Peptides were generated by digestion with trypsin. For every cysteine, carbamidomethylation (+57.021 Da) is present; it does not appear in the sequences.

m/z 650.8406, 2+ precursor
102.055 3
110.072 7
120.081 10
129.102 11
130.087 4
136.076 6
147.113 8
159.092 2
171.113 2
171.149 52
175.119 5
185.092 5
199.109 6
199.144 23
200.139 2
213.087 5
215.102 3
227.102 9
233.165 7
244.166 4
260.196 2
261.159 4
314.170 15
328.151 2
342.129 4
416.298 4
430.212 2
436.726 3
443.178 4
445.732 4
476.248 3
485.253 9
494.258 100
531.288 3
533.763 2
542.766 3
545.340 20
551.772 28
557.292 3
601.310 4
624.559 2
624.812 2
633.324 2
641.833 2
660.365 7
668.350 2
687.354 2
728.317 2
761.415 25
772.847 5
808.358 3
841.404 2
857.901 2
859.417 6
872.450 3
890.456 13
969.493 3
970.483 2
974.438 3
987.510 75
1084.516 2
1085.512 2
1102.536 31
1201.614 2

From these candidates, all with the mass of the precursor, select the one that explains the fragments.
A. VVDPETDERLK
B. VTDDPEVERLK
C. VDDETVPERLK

Selected: A, VVDPETDERLK.

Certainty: confident
Labelled peaks: 102.055 (imm(E)) | 129.102 (y1-H2O) | 130.087 (y1-NH3) | 147.113 (y1) | 171.149 (a2) | 185.092 (int(DP-CO)) | 199.109 (int(PE-CO)) | 199.144 (b2) | 213.087 (int(DP)) | 215.102 (int(VD)) | 227.102 (int(PE)) | 260.196 (y2) | 314.170 (b3) | 328.151 (int(PET)) | 342.129 (int(DPE)) | 416.298 (y3) | 436.726 (y7-H2O++) | 443.178 (int(DPET)) | 445.732 (y7++) | 485.253 (y8-H2O++) | 494.258 (y8++) | 542.766 (y9-H2O++) | 545.340 (y4) | 551.772 (y9++) | 601.310 (y10++) | 641.833 (parent-H2O++) | 660.365 (y5) | 728.317 (int(PETDER)) | 761.415 (y6) | 872.450 (y7-H2O) | 890.456 (y7) | 969.493 (y8-H2O) | 970.483 (y8-NH3) | 987.510 (y8) | 1084.516 (y9-H2O) | 1085.512 (y9-NH3) | 1102.536 (y9) | 1201.614 (y10)